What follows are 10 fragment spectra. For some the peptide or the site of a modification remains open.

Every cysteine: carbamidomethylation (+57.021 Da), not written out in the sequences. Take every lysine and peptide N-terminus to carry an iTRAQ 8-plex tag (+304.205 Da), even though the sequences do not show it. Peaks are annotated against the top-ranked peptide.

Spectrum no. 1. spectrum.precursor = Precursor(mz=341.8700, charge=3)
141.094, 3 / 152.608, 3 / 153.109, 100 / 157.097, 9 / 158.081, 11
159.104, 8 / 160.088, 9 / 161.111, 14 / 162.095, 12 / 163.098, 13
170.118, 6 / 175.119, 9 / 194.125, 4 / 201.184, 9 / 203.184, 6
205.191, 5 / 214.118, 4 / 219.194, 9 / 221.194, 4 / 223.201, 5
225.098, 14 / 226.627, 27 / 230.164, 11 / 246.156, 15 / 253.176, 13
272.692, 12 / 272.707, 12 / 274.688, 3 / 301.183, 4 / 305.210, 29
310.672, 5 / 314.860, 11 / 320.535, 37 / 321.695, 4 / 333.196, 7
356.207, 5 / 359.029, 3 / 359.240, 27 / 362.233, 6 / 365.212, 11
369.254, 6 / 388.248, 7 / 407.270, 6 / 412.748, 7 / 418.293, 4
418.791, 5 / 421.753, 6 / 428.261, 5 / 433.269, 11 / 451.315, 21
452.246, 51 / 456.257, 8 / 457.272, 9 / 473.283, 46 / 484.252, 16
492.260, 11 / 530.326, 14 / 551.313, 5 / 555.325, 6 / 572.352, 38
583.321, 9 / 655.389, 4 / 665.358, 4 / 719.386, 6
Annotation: no ion series assigned
Call: unassigned
Precursor neutral mass: 1022.588 Da

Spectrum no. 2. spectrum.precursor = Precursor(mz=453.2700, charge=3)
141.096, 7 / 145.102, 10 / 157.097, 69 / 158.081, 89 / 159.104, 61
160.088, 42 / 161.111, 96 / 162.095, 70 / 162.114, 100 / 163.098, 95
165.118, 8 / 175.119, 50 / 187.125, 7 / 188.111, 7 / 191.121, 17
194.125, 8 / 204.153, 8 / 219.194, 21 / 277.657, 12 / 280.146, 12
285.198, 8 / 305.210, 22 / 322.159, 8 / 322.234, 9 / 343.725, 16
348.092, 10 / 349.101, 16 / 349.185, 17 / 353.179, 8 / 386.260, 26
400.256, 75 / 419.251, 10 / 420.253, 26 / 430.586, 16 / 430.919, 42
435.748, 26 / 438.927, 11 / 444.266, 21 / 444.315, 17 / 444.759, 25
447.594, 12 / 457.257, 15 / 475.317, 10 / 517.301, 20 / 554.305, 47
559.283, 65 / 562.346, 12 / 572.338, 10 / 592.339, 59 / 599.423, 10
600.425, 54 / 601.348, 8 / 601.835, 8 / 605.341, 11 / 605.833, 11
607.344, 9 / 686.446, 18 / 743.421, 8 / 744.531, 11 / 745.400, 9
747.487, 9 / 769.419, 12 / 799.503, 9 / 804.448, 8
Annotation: no ion series assigned
Call: unknown
Precursor neutral mass: 1356.788 Da

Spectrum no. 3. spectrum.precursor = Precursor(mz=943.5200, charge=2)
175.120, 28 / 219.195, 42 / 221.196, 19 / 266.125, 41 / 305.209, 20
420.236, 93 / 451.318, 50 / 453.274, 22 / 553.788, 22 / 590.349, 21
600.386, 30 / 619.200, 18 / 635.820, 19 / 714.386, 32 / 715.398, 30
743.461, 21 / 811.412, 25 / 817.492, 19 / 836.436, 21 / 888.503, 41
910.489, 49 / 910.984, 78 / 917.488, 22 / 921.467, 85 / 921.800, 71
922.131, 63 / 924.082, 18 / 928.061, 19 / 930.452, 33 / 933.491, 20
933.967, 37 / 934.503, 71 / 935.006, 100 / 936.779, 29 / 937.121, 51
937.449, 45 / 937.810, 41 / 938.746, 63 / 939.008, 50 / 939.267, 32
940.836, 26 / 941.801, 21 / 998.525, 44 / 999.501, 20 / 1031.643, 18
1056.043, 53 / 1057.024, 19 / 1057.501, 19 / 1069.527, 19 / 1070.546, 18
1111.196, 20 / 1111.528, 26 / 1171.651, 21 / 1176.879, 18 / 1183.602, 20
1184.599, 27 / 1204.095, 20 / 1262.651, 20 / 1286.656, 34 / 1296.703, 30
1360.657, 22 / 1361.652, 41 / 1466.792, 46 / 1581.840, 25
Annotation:
mz,ion
935.006,precursor-NH3++
420.236,b1
934.503,precursor-H2O++
1466.792,y14
998.525,y9
888.503,b6
1286.656,b10
1296.703,y12
715.398,y6
600.386,y5
175.120,y1
1184.599,y11 M+1
590.349,b3
1183.602,y11
Call: DGLLNAPADDIIAQR
How sure: 0.80
Other candidates: none in contention
Precursor neutral mass: 1885.025 Da

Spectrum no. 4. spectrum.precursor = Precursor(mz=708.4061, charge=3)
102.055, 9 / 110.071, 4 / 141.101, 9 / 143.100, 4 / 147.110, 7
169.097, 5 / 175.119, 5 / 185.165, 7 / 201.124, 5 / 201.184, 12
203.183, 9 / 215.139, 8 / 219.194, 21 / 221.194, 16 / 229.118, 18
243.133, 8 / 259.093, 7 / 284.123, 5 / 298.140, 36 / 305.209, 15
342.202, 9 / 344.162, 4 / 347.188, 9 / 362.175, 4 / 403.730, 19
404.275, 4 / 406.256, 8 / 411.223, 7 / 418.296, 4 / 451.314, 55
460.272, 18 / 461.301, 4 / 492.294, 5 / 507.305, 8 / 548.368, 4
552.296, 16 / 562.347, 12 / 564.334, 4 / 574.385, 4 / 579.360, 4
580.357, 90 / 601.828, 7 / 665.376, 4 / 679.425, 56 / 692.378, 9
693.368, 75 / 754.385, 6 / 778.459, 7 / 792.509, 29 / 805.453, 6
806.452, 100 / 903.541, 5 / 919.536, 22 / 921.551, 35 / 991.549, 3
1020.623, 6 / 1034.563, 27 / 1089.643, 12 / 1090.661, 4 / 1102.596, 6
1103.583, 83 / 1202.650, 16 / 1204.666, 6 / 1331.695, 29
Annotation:
mz,ion
1103.583,y9
693.368,y12-NH3++
921.551,b5
1331.695,y11
792.509,b4
552.296,y9++
1202.650,y10
305.209,intact tag
102.055,immonium E
601.828,y10++
1020.623,b6
903.541,b5-H2O
175.119,y1
418.296,b1
574.385,b2
Call: IRFAEVMESVRVVQR
How sure: 0.30
Other candidates: none in contention
Precursor neutral mass: 2122.196 Da

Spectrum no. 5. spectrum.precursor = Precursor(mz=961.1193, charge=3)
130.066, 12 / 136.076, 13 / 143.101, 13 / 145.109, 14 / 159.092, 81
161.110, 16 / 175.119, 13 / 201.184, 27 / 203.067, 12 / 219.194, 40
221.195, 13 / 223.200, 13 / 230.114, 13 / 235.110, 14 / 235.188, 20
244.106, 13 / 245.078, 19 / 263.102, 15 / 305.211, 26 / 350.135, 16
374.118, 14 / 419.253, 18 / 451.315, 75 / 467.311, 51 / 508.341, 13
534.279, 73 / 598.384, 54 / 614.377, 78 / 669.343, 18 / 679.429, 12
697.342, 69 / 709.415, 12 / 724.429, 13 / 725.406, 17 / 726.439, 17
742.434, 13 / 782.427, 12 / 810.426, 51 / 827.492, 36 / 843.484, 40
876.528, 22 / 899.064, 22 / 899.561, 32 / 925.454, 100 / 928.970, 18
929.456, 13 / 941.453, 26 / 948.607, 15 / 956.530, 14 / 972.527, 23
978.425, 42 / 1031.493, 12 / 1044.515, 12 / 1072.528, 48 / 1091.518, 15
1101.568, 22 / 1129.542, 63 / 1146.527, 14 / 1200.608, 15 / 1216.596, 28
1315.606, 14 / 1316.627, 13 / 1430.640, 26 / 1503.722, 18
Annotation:
mz,ion
1129.542,y20-H2O++
978.425,b7
305.211,intact tag
669.343,y5
1503.722,y12
1091.518,b8
1146.527,y9
175.119,y1
1031.493,y8
Call: DADEDGAILSSPFLDSFQEEVHR
How sure: 0.55
Other candidates: none in contention
Precursor neutral mass: 2880.336 Da

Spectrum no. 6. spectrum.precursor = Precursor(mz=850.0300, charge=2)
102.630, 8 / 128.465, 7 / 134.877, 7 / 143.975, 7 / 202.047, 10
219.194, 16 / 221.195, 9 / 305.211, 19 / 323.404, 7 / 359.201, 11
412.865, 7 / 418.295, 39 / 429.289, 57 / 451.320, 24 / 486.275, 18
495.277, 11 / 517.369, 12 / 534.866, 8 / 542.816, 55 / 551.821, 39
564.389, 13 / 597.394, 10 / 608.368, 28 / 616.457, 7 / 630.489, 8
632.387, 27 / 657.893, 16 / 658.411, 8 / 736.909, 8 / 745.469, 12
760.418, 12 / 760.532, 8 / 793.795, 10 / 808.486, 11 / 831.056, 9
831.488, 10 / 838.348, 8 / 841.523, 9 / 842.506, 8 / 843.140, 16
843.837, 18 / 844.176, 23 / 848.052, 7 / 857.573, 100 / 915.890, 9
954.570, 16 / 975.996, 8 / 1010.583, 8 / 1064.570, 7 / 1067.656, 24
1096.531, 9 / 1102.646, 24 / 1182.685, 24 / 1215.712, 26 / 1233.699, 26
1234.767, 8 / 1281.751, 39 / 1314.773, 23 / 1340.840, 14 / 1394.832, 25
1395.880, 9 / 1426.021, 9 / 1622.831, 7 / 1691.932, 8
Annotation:
mz,ion
1281.751,y12
418.295,b1
632.387,b3
1182.685,y11
1067.656,y10
305.211,intact tag
954.570,y9
1340.840,b10
745.469,b4
517.369,b2
359.201,y3
841.523,precursor-NH3++
Call: LVDIGAIQLLSPR
How sure: 0.55
Other candidates: none in contention
Precursor neutral mass: 1698.045 Da

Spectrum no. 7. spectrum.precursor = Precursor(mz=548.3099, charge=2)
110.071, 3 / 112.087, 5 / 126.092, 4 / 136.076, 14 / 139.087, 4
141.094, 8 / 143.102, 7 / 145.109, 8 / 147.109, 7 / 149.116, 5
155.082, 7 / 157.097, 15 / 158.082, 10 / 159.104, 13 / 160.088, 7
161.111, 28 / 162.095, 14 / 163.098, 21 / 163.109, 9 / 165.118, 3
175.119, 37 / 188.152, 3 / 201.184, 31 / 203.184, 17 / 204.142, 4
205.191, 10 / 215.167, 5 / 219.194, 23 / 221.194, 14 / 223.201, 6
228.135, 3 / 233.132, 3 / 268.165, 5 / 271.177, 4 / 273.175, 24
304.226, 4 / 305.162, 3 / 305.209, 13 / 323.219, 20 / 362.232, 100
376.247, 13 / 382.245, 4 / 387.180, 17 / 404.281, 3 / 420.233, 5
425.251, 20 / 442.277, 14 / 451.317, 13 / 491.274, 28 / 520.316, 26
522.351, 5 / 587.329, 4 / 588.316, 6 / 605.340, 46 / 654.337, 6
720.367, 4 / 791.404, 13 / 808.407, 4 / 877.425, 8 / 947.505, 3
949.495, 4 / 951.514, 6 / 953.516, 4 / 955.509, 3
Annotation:
mz,ion
605.340,y5
175.119,y1
491.274,b2
425.251,y4-NH3
136.076,immonium Y
442.277,y4
376.247,b1
305.209,intact tag
654.337,b3
588.316,y5-NH3
268.165,internal PGL
112.087,immonium R-NH3
271.177,y2-NH3
720.367,y6
808.407,b5
Call: ADYPGLR
How sure: 0.75
Other candidates: none in contention
Precursor neutral mass: 1094.605 Da

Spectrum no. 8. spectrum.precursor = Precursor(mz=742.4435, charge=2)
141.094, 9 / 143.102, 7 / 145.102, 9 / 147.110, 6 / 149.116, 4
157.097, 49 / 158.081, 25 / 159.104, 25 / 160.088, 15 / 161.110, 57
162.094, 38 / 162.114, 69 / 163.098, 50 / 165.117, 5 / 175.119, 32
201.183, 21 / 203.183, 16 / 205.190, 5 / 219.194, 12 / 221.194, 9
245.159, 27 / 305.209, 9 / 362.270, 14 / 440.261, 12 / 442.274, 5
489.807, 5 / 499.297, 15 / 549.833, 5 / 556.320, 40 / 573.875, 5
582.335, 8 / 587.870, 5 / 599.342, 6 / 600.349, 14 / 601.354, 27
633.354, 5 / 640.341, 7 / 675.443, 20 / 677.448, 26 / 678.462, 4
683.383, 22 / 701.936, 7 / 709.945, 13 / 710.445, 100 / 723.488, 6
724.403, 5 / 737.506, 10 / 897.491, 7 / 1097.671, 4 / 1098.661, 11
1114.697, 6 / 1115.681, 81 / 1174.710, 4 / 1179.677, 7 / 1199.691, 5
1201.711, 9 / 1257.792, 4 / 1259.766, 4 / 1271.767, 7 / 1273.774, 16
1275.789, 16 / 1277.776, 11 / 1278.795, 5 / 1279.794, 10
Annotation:
mz,ion
710.445,precursor-CH4SO++
175.119,y1
683.383,y7-CH4SO
499.297,y5
737.506,b1
582.335,y6-CH4SO
442.274,y4
Call: KTM[+15.9949]GPVAR
How sure: 0.60
Other candidates: none in contention
Precursor neutral mass: 1482.872 Da

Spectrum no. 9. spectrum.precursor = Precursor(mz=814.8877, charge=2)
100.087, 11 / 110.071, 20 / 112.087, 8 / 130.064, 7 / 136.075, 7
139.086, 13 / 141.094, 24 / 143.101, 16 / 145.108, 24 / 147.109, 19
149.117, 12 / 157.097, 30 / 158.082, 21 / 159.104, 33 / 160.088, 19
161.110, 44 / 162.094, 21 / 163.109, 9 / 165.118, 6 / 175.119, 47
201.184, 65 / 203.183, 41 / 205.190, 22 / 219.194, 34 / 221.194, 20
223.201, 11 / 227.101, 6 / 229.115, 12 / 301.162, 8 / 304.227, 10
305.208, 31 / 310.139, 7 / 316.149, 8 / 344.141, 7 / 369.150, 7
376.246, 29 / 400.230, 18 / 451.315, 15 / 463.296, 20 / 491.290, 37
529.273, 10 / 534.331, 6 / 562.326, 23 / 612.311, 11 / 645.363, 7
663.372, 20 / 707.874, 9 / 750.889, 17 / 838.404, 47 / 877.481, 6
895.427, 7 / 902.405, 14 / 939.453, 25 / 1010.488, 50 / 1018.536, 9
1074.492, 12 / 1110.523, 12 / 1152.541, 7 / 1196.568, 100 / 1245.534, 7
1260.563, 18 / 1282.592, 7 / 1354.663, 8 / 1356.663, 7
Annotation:
mz,ion
175.119,y1
491.290,b1
562.326,b2
463.296,a1
663.372,b3
400.230,y4-CH4SO
902.405,y8-CH4SO
1074.492,y10-CH4SO
529.273,y5-CH4SO
112.087,immonium R-NH3
645.363,b3-H2O
534.331,a2
Call: WATPEM[+15.9949]EAAM[+15.9949]R
How sure: 0.35
Other candidates: none in contention
Precursor neutral mass: 1627.761 Da

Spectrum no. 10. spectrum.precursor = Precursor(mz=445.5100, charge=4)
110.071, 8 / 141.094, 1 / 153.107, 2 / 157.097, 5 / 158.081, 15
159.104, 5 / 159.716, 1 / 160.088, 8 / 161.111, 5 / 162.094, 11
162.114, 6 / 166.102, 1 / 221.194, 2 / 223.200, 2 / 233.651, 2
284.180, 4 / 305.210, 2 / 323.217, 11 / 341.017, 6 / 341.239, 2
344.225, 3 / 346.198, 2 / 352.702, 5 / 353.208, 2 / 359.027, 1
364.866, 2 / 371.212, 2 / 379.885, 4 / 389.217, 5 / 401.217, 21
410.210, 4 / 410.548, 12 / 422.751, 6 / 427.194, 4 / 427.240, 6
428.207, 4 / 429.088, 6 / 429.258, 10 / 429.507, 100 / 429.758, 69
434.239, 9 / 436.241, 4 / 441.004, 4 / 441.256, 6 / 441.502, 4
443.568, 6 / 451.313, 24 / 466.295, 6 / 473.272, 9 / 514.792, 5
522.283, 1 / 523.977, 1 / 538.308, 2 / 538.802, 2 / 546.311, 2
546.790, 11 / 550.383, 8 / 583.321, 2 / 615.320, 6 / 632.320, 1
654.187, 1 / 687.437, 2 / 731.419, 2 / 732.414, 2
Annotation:
mz,ion
429.507,precursor-CH4SO++++
429.758,precursor-CH4SO++++ M+1
451.313,y1
410.548,b8+++
546.790,b7++
473.272,b6++
550.383,y2
110.071,immonium H
443.568,b9+++
615.320,b8++
441.256,precursor-NH3++++
352.702,b4++
441.004,precursor-H2O++++
344.225,y3++
538.308,y6++
305.210,intact tag
687.437,y3
Call: RGADLQM[+15.9949]HVK
How sure: 0.40
Other candidates: none in contention
Precursor neutral mass: 1778.011 Da

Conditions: The sample comes from Phaeodactylum tricornutum. Peptides were generated by digestion with trypsin. Acquisition instrument: LTQ Orbitrap Velos.